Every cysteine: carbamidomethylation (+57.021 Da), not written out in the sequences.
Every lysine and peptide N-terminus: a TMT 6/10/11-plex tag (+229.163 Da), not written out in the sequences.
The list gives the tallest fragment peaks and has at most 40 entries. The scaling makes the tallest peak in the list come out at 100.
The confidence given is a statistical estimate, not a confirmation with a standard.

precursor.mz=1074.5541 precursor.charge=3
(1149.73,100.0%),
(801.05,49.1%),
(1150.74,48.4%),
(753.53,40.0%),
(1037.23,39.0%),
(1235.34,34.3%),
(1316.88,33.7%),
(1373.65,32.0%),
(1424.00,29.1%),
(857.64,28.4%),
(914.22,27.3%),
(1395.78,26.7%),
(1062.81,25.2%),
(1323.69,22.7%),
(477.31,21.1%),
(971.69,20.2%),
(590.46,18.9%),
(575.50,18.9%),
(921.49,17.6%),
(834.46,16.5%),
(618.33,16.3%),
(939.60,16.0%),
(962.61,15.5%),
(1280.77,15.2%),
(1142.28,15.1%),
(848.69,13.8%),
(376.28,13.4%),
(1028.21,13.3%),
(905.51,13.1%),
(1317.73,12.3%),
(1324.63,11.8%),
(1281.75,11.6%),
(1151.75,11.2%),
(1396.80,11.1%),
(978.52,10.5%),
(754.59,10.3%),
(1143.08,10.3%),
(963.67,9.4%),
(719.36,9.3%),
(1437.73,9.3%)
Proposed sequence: SDSVTDSGPTFNYLLDMPLWYLTK - almost certain
Molecular formula: C143[13C]8H227N29[15N]2O44S | Theoretical neutral mass: 3220.6408 Da | Error: -0.1 ppm | Intensity explained: 91% | Order not shown by the fragments: S1-V4, T5-D6, P9-F11, P18-L19
Peak identities:
- y7+, 1149.73
- b13++, 801.05
- y7+ isotope, 1150.74
- y4+, 753.53
- b17++, 1037.23
- b20++, 1235.34
- b21++, 1316.88
- b22++, 1373.65
- b23++, 1424.00
- b14++, 857.64
- b15++, 914.22
- y9+, 1395.78
- b11+, 1323.69
- y2+, 477.31
- b16++, 971.69
- y3+, 590.46
- y7++, 575.50
- b7+, 921.49
- b6+, 834.46
- b4+, 618.33
- y5+, 939.60
- b16-H2O++, 962.61
- y8+, 1280.77
- b19++ or y17-H2O++, 1142.28
- b14-H2O++, 848.69
- y1+, 376.28
- b17-H2O++, 1028.21
- b11+ isotope, 1324.63
- y8+ isotope, 1281.75
- y9+ isotope, 1396.80
- b8+, 978.52
- y4+ isotope, 754.59
- b5+ or b12++, 719.36
- b12+, 1437.73

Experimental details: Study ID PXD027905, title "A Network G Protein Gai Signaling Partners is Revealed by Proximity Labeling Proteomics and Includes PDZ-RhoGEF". The sample analysed here came from Homo sapiens. Proteolytic enzyme: trypsin. The instrument in this experiment was Orbitrap Fusion; ions were fragmented by CID. Expect fragment mass errors of up to 0.5 m/z.